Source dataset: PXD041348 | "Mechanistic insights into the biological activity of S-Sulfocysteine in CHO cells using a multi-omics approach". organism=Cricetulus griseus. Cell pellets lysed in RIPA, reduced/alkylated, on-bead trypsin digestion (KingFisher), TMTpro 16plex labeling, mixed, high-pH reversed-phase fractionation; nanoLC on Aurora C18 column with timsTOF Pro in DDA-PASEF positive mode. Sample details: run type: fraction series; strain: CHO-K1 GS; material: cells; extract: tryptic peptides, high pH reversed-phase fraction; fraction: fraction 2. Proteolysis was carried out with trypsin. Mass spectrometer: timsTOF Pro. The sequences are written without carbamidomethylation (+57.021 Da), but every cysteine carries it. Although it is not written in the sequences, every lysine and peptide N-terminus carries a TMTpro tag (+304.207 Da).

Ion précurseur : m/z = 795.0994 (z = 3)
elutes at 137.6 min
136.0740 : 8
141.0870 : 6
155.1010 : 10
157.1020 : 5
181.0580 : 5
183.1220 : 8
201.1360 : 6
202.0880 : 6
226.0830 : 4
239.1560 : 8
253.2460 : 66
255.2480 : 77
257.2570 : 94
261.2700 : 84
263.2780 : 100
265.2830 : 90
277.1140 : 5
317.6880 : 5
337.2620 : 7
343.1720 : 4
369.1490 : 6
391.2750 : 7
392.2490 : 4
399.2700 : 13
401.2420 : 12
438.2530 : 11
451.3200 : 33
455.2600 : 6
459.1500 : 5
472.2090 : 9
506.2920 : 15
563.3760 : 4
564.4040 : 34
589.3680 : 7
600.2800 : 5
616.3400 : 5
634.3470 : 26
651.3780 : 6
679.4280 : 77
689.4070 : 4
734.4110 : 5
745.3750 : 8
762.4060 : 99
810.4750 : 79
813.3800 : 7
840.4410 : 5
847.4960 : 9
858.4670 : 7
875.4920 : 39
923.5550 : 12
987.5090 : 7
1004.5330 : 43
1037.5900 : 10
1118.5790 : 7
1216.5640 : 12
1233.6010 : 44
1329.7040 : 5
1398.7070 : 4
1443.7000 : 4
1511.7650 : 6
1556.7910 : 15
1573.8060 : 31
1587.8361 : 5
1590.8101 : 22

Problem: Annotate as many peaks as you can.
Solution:
* 451.3200 = y1
* 564.4040 = y2
* 679.4280 = y3
* 810.4750 = y4
* 923.5550 = y5
* 1037.5900 = y6
* 392.2490 = b1
* 506.2920 = b2
* 634.3470 = b3
* 762.4060 = b4
* 875.4920 = b5
* 1004.5330 = b6
* 1118.5790 = b7
* 1233.6010 = b8
* 1573.8060 = b11
* 616.3400 = b3-H2O
* 745.3750 = b4-NH3
* 858.4670 = b5-NH3
* 987.5090 = b6-NH3
* 1216.5640 = b8-NH3
* 1443.7000 = b10-NH3
* 1556.7910 = b11-NH3
* 734.4110 = a4
* 847.4960 = a5

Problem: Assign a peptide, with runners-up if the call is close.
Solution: SNQQLENDLNLMDIK
Assignment confidence: firm

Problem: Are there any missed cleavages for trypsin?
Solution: Count: 0.

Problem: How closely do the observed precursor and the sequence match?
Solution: The calculated m/z equals 795.0976; accordingly, the error equals +2.2 ppm.